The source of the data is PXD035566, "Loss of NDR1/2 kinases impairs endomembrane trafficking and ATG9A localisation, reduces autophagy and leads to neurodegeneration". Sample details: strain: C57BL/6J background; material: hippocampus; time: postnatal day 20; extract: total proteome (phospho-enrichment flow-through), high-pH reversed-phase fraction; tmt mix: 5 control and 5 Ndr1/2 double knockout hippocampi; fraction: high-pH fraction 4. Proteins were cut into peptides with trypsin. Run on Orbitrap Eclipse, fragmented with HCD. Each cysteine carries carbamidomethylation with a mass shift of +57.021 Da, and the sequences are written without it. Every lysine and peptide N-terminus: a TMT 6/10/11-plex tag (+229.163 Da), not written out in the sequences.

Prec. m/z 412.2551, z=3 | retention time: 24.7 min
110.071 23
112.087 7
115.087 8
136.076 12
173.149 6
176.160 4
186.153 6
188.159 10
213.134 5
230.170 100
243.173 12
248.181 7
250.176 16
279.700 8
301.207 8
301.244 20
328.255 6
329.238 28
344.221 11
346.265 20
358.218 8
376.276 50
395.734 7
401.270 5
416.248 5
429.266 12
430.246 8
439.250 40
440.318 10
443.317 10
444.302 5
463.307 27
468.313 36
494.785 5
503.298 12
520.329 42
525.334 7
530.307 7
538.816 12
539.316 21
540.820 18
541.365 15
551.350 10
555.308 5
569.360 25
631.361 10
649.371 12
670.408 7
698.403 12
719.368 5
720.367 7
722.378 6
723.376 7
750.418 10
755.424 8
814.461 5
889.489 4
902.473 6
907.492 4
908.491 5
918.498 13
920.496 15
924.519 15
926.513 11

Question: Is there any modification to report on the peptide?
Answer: Modifications to report: none.

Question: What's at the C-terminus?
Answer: It is lysine (K).

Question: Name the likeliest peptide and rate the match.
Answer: VRTEGSK
P(correct): 99%

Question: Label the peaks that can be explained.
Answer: immonium R-NH3 (112.087) | tag ion (230.170) | b2²⁺ (243.173) | a1 (301.244) | b1 (329.238) | b4²⁺ (358.218) | y1 (376.276) | b6²⁺ (430.246) | y2 (463.307) | b2-NH3 (468.313) | y3-NH3 (503.298) | y3 (520.329) | b3-NH3 (569.360) | y4-H2O (631.361) | y4 (649.371) | b4-NH3 (698.403) | y5 (750.418) | b5-NH3 (755.424) | y6-NH3 (889.489)